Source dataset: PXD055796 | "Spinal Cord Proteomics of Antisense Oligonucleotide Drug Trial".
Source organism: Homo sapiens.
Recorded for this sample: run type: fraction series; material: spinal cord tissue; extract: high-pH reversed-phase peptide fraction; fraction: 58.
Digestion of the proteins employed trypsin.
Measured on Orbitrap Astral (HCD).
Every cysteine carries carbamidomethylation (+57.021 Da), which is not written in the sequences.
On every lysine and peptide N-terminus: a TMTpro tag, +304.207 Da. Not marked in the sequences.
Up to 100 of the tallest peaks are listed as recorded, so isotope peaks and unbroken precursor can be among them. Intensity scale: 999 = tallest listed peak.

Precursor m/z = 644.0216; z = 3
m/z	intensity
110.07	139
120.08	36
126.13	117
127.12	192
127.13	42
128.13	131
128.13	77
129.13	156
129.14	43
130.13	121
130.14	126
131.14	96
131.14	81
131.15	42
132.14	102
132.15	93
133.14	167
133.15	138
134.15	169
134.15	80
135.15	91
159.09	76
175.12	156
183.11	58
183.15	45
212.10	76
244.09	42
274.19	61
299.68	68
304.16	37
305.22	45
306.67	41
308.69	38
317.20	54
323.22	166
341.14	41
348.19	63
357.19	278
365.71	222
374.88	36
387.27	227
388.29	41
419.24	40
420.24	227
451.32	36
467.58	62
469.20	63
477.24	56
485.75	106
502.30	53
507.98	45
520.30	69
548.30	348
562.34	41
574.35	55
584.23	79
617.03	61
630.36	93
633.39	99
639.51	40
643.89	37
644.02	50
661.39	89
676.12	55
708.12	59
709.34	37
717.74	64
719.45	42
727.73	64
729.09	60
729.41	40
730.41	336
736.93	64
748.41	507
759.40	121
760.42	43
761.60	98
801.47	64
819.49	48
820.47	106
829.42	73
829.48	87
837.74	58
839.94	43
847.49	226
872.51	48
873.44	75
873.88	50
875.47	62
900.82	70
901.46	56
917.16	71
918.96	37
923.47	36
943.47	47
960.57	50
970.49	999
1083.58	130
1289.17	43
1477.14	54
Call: DQISVLPNEQDLVR - near certain
Modified residues: only the fixed ones | Monoisotopic mass: 1929.0492 Da | Cleavages seen: 13 of 13 | Protein match: C-Jun-amino-terminal kinase-interacting protein 4 (SPAG9, O60271) | Organism: Homo sapiens | Observed mass: 1929.043 Da | Order taken from the database: none
Marked peaks:
reporter ion: 126.13
reporter ion: 127.12
reporter ion: 127.13
reporter ion: 128.13
reporter ion: 128.13
reporter ion: 129.13
reporter ion: 129.14
reporter ion: 130.13
reporter ion: 130.14
reporter ion: 131.14
reporter ion: 131.14
reporter ion: 131.15
reporter ion: 132.14
reporter ion: 132.15
reporter ion: 133.14
reporter ion: 133.15
reporter ion: 134.15
reporter ion: 134.15
reporter ion: 135.15
y1: 175.12
int(PN): 212.10
int(NE): 244.09
y2: 274.19
y5-H2O 2+: 306.67
int(PNE): 341.14
y3: 387.27
b1: 420.24
int(PNEQ): 469.20
y8-NH3 2+: 477.24
y8 2+: 485.75
y4: 502.30
a2: 520.30
b2: 548.30
int(PNEQD): 584.23
y5: 630.36
a3: 633.39
b3: 661.39
b4-H2O: 730.41
b4: 748.41
y6: 759.40
a5: 819.49
b5-H2O: 829.48
b5: 847.49
y7: 873.44
b6: 960.57
y8: 970.49
y9: 1083.58